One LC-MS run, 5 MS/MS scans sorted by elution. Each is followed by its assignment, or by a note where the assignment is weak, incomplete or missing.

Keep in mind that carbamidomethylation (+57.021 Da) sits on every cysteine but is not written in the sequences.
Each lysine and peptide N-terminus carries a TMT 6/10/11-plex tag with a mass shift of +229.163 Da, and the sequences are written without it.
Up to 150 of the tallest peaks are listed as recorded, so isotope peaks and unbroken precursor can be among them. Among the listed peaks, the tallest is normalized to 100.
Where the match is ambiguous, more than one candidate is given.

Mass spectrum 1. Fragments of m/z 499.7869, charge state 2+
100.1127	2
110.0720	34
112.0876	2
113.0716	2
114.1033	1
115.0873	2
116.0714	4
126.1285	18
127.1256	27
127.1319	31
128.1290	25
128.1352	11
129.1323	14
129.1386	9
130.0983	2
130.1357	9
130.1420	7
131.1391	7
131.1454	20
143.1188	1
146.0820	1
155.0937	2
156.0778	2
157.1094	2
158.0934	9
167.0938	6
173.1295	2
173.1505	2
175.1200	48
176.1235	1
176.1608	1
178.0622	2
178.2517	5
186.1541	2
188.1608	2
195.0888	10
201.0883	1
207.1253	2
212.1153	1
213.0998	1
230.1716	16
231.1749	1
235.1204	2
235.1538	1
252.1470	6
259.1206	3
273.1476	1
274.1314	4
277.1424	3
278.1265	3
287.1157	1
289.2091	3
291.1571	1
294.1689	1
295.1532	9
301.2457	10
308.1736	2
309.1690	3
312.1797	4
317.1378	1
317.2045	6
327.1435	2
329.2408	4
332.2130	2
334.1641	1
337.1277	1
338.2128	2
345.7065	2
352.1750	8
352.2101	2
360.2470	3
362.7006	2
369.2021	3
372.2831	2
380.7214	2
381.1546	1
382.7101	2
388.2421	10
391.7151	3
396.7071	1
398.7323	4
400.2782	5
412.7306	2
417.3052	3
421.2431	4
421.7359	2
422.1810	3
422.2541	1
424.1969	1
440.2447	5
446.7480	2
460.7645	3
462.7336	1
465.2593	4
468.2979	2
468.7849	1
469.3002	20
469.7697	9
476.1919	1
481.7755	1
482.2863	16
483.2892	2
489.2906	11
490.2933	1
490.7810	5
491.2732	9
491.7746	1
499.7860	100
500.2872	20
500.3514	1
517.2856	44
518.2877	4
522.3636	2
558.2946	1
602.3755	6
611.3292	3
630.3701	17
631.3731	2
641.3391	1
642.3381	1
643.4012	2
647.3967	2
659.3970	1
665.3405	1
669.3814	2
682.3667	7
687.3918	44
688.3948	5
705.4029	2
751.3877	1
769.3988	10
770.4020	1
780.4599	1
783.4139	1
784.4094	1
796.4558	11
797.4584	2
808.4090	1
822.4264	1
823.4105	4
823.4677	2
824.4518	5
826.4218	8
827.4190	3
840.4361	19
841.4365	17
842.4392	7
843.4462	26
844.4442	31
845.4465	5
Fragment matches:
m/z 175.12: y1
m/z 312.18: y2
m/z 369.20: y3
m/z 482.29: y4
m/z 611.33: y5
m/z 682.37: y6
m/z 317.20: b1
m/z 388.24: b2
m/z 517.29: b3
m/z 630.37: b4
m/z 687.39: b5
m/z 824.45: b6
m/z 412.73: b6(2+)
m/z 157.11: y1-H2O
m/z 158.09: y1-NH3
m/z 294.17: y2-H2O
m/z 295.15: y2-NH3
m/z 352.18: y3-NH3
m/z 465.26: y4-NH3
m/z 665.34: y6-NH3
m/z 669.38: b5-H2O
m/z 289.21: a1
m/z 360.25: a2
m/z 489.29: a3
m/z 602.38: a4
m/z 659.40: a5
m/z 796.46: a6
m/z 490.78: parent-H2O(2+)
m/z 491.27: parent-NH3(2+)
m/z 499.79: parent(2+)
m/z 167.09: GH-CO internal
m/z 195.09: GH internal
m/z 201.09: AE internal
m/z 308.17: IGH internal
m/z 110.07: imm(H)
m/z 112.09: imm(R-NH3)
m/z 230.17: whole tag
m/z 126.13: tag reporter
m/z 127.13: tag reporter
m/z 127.13: tag reporter
m/z 128.13: tag reporter
m/z 128.14: tag reporter
m/z 129.13: tag reporter
m/z 129.14: tag reporter
m/z 130.14: tag reporter
m/z 130.14: tag reporter
m/z 131.14: tag reporter
m/z 131.15: tag reporter
m/z 176.12: y1 iso1
m/z 231.17: whole tag iso1
m/z 483.29: y4 iso1
m/z 490.29: a3 iso1
m/z 491.77: parent-NH3(2+) iso1
m/z 500.29: parent(2+) iso1
m/z 518.29: b3 iso1
m/z 631.37: b4 iso1
m/z 688.39: b5 iso1
m/z 797.46: a6 iso1
Candidate: SAEIGHR
Estimated probability: 99%
Modifications: only the fixed ones | Chemical formula: C39[13C]4H72N13[15N]O13 | Calculated monoisotopic mass: 997.5508 Da | Intensity explained: 68% | Bond coverage: 6 of 6

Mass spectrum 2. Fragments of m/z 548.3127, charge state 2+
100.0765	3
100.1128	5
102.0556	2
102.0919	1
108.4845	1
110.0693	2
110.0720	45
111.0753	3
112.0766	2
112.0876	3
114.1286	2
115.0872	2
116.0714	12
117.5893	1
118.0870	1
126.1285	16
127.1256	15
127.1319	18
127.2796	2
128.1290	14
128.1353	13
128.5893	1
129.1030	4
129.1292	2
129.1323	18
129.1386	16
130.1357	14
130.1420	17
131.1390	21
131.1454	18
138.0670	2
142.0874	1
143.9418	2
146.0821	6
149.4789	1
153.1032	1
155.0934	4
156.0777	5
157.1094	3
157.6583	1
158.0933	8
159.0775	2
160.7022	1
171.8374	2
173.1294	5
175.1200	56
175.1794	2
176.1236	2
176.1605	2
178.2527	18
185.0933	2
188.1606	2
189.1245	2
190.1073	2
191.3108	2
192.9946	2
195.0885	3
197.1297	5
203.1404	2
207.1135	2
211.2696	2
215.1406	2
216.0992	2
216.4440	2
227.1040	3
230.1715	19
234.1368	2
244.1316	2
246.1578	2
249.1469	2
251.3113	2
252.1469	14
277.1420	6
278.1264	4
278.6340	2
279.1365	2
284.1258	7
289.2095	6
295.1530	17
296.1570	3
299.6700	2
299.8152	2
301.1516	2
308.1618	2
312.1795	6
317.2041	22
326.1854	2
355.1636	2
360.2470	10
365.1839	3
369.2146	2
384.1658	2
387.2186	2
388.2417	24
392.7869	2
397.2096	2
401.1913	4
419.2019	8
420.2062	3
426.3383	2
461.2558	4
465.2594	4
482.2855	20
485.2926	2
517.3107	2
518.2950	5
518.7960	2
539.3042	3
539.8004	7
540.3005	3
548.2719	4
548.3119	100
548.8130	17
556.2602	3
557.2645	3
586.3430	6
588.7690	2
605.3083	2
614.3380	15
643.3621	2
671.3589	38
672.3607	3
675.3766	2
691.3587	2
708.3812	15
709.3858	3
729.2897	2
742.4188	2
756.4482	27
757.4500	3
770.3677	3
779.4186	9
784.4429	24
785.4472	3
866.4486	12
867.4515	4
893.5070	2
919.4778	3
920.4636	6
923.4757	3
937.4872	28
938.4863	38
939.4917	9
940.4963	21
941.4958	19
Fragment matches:
m/z 175.12: y1
m/z 312.18: y2
m/z 482.29: y4
m/z 708.38: y6
m/z 779.42: y7
m/z 317.20: b1
m/z 388.24: b2
m/z 485.29: b3
m/z 614.34: b4
m/z 671.36: b5
m/z 784.44: b6
m/z 461.26: b7(2+)
m/z 157.11: y1-H2O
m/z 158.09: y1-NH3
m/z 295.15: y2-NH3
m/z 465.26: y4-NH3
m/z 691.36: y6-NH3
m/z 289.21: a1
m/z 360.25: a2
m/z 586.34: a4
m/z 643.36: a5
m/z 756.45: a6
m/z 539.30: parent-H2O(2+)
m/z 539.80: parent-NH3(2+)
m/z 548.31: parent(2+)
m/z 227.10: PE internal
m/z 284.13: PEG internal
m/z 355.16: APEG internal
m/z 397.21: PEGI internal
m/z 102.06: imm(E)
m/z 110.07: imm(H)
m/z 112.09: imm(R-NH3)
m/z 230.17: whole tag
m/z 126.13: tag reporter
m/z 127.13: tag reporter
m/z 127.13: tag reporter
m/z 128.13: tag reporter
m/z 128.14: tag reporter
m/z 129.13: tag reporter
m/z 129.13: tag reporter
m/z 129.14: tag reporter
m/z 130.14: tag reporter
m/z 130.14: tag reporter
m/z 131.14: tag reporter
m/z 131.15: tag reporter
m/z 111.08: imm(H) iso1
m/z 176.12: y1 iso1
m/z 296.16: y2-NH3 iso1
m/z 540.30: parent-NH3(2+) iso1
m/z 548.81: parent(2+) iso1
m/z 672.36: b5 iso1
m/z 709.39: y6 iso1
m/z 757.45: a6 iso1
m/z 785.45: b6 iso1
Candidate: SAPEGIHR
Estimated probability: 99%
Modifications: only the fixed ones | Chemical formula: C44[13C]4H79N14[15N]O14 | Calculated monoisotopic mass: 1094.6035 Da | Intensity explained: 66% | Bond coverage: 7 of 7

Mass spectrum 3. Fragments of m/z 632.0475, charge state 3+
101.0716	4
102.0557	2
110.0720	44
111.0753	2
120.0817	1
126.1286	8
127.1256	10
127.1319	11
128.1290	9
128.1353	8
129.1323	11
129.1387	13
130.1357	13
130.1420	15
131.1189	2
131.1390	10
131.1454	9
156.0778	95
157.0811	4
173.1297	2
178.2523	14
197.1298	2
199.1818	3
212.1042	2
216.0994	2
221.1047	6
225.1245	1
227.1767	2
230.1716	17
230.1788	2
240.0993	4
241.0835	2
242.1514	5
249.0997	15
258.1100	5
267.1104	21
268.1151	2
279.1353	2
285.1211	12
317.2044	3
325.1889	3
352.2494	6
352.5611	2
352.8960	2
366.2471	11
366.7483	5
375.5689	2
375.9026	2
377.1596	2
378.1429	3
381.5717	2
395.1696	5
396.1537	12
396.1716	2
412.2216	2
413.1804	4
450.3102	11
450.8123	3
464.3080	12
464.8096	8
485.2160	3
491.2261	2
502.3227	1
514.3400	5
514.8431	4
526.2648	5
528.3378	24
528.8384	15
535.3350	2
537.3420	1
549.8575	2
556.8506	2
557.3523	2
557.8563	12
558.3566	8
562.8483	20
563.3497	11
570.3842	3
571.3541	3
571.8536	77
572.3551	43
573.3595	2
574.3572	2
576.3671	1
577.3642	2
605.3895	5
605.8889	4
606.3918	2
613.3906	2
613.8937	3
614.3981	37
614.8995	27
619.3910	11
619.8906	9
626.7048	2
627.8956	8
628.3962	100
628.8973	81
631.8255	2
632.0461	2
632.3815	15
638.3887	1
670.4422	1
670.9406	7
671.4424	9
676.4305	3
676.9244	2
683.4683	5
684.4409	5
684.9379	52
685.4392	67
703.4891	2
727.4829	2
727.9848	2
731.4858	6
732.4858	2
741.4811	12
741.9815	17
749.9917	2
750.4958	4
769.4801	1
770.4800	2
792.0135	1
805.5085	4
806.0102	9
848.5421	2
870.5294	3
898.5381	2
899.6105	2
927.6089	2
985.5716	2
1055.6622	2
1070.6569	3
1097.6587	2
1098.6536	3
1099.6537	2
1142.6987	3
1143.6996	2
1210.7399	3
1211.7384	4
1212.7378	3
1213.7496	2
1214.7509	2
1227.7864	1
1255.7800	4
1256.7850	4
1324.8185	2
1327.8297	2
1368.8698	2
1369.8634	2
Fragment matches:
m/z 156.08: y1
m/z 285.12: y2
m/z 413.18: y3
m/z 526.26: y4
m/z 317.20: b1
m/z 731.49: b3
m/z 366.25: b3(2+)
m/z 927.61: b5
m/z 464.31: b5(2+)
m/z 1055.66: b6
m/z 528.34: b6(2+)
m/z 1142.70: b7
m/z 571.85: b7(2+)
m/z 1255.78: b8
m/z 628.40: b8(2+)
m/z 1368.87: b9
m/z 684.94: b9(2+)
m/z 741.48: b10(2+)
m/z 805.51: b11(2+)
m/z 267.11: y2-H2O
m/z 395.17: y3-H2O
m/z 396.15: y3-NH3
m/z 562.85: b7-H2O(2+)
m/z 619.39: b8-H2O(2+)
m/z 676.43: b9-NH3(2+)
m/z 703.49: a3
m/z 899.61: a5
m/z 1227.79: a8
m/z 632.05: parent(3+)
m/z 197.13: PV internal
m/z 199.18: LI-CO internal
m/z 216.10: QS internal
m/z 227.18: LI internal
m/z 240.10: QE-H2O internal
m/z 242.15: IQ internal
m/z 258.11: QE internal
m/z 325.19: PVQ internal
m/z 412.22: PVQS internal
m/z 638.39: PVQSLI internal
m/z 101.07: imm(Q)
m/z 102.06: imm(E)
m/z 110.07: imm(H)
m/z 230.17: whole tag
m/z 126.13: tag reporter
m/z 127.13: tag reporter
m/z 127.13: tag reporter
m/z 128.13: tag reporter
m/z 128.14: tag reporter
m/z 129.13: tag reporter
m/z 129.14: tag reporter
m/z 130.14: tag reporter
m/z 130.14: tag reporter
m/z 131.14: tag reporter
m/z 131.15: tag reporter
m/z 111.08: imm(H) iso1
m/z 157.08: y1 iso1
m/z 268.12: y2-H2O iso1
m/z 366.75: b3(2+) iso1
m/z 396.17: y3-H2O iso1
m/z 464.81: b5(2+) iso1
m/z 528.84: b6(2+) iso1
m/z 563.35: b7-H2O(2+) iso1
m/z 572.36: b7(2+) iso1
m/z 619.89: b8-H2O(2+) iso1
m/z 628.90: b8(2+) iso1
m/z 685.44: b9(2+) iso1
m/z 732.49: b3 iso1
m/z 741.98: b10(2+) iso1
m/z 1143.70: b7 iso1
m/z 1256.79: b8 iso1
m/z 1369.86: b9 iso1
Candidate: SGKPVQSLIIQEH
Estimated probability: 99%
Modifications: only the fixed ones | Chemical formula: C79[13C]8H146N20[15N]2O24 | Calculated monoisotopic mass: 1893.1089 Da | Intensity explained: 75% | Bond coverage: 10 of 12

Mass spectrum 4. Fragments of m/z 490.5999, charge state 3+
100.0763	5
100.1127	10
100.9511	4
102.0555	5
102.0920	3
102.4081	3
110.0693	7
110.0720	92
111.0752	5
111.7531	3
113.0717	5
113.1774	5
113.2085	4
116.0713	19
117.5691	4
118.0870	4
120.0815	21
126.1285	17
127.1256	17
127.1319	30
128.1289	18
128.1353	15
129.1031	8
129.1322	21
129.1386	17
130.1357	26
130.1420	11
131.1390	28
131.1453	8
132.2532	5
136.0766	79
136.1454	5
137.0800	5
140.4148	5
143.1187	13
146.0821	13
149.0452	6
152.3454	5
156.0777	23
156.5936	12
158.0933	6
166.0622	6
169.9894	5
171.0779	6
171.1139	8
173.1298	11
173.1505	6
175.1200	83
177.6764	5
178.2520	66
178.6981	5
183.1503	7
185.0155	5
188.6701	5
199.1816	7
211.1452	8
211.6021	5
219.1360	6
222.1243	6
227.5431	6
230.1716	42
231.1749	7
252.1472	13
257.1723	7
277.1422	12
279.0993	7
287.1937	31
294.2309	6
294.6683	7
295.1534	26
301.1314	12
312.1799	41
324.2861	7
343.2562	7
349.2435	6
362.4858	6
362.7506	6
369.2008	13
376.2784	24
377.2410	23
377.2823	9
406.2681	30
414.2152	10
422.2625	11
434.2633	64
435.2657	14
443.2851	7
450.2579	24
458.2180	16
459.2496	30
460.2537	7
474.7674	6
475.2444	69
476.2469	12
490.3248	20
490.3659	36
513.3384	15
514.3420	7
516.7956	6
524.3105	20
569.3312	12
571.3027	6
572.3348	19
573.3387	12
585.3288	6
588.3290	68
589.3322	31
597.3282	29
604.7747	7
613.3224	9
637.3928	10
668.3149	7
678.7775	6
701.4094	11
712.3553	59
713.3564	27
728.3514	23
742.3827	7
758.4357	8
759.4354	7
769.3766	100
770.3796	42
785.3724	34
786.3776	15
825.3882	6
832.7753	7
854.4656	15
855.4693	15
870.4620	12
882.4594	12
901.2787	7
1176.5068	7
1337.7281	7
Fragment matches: -
Candidate: unassigned

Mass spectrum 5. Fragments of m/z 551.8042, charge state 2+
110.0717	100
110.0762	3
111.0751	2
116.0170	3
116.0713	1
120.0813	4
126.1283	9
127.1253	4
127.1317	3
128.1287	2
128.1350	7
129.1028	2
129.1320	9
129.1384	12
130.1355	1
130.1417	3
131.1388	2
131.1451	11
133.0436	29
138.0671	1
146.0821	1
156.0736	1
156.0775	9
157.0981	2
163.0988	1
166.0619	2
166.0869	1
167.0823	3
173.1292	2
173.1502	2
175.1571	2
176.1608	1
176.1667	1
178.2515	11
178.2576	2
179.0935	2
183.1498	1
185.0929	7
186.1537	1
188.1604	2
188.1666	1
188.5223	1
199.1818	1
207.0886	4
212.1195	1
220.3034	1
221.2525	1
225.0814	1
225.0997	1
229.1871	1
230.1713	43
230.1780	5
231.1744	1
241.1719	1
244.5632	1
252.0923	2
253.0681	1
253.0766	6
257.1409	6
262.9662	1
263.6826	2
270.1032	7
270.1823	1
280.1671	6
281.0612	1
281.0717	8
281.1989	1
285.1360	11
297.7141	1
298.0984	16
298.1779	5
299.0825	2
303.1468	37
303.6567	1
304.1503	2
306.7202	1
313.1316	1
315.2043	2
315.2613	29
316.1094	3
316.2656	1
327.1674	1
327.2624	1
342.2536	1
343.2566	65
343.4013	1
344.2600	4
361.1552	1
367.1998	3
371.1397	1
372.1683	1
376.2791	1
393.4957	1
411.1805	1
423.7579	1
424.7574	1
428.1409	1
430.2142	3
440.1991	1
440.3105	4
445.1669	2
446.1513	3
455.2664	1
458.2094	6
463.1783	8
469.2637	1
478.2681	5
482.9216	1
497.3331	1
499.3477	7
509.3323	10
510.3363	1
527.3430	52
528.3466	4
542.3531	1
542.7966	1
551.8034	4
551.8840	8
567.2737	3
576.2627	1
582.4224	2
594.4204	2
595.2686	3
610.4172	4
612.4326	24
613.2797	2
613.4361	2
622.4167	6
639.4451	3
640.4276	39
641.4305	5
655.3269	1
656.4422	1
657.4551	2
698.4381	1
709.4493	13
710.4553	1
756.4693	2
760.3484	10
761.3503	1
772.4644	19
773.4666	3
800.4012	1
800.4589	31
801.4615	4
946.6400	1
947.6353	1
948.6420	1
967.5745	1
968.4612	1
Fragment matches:
m/z 166.09: y1
m/z 303.15: y2
m/z 463.18: y3
m/z 576.26: y4
m/z 760.35: y6
m/z 343.26: b1
m/z 440.31: b2
m/z 527.34: b3
m/z 640.43: b4
m/z 800.46: b5
m/z 469.26: b6(2+)
m/z 285.14: y2-H2O
m/z 445.17: y3-H2O
m/z 509.33: b3-H2O
m/z 622.42: b4-H2O
m/z 315.26: a1
m/z 499.35: a3
m/z 612.43: a4
m/z 772.46: a5
m/z 542.80: parent-H2O(2+)
m/z 551.80: parent(2+)
m/z 157.10: PS-CO internal
m/z 167.08: PS-H2O internal
m/z 185.09: PS internal
m/z 270.10: CH-CO internal
m/z 280.17: PSI-H2O internal
m/z 298.10: CH internal
m/z 298.18: PSI internal
m/z 361.16: SIC internal
m/z 411.18: ICH internal
m/z 458.21: PSIC internal
m/z 595.27: PSICH internal
m/z 110.07: imm(H)
m/z 120.08: imm(F)
m/z 133.04: imm(C(cam))
m/z 230.17: whole tag
m/z 126.13: tag reporter
m/z 127.13: tag reporter
m/z 127.13: tag reporter
m/z 128.13: tag reporter
m/z 128.14: tag reporter
m/z 129.13: tag reporter
m/z 129.14: tag reporter
m/z 130.14: tag reporter
m/z 130.14: tag reporter
m/z 131.14: tag reporter
m/z 131.15: tag reporter
m/z 111.08: imm(H) iso1
m/z 231.17: whole tag iso1
m/z 304.15: y2 iso1
m/z 316.27: a1 iso1
m/z 344.26: b1 iso1
m/z 510.34: b3-H2O iso1
m/z 528.35: b3 iso1
m/z 613.44: a4 iso1
m/z 641.43: b4 iso1
m/z 761.35: y6 iso1
m/z 773.47: a5 iso1
m/z 801.46: b5 iso1
Candidate: IPSICHF
Estimated probability: 99%
Modifications: only the fixed ones | Chemical formula: C48[13C]4H80N11[15N]O12S | Calculated monoisotopic mass: 1101.5844 Da | Intensity explained: 79% | Bond coverage: 6 of 6

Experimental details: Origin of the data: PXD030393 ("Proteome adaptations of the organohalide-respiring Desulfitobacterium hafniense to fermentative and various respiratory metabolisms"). Sample from Desulfitobacterium hafniense DCB-2. Desulfitobacterium hafniense strain DCB-2 was grown in six conditions (pyruvate fermentation and five respiratory combinations of electron donors: pyruvate, lactate, H2; and acceptors: fumarate, the organohalide 3-chloro-4-hydroxyphenylacetate) to identify proteins linked to each energy metabolism. Triplicate cultures (18 samples) were split over two TMT10plex sets with a pooled bridge channel, each set fractionated into 12 OFF-Gel fractions. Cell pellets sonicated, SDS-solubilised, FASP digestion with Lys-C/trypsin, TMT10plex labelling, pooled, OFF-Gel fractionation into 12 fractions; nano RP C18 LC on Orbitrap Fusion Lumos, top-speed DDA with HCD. Sample details: strain: DCB-2; material: cells; extract: OFF-Gel peptide fraction; fraction: 10. The sample was digested using trypsin. Measured on Orbitrap Fusion Lumos (HCD).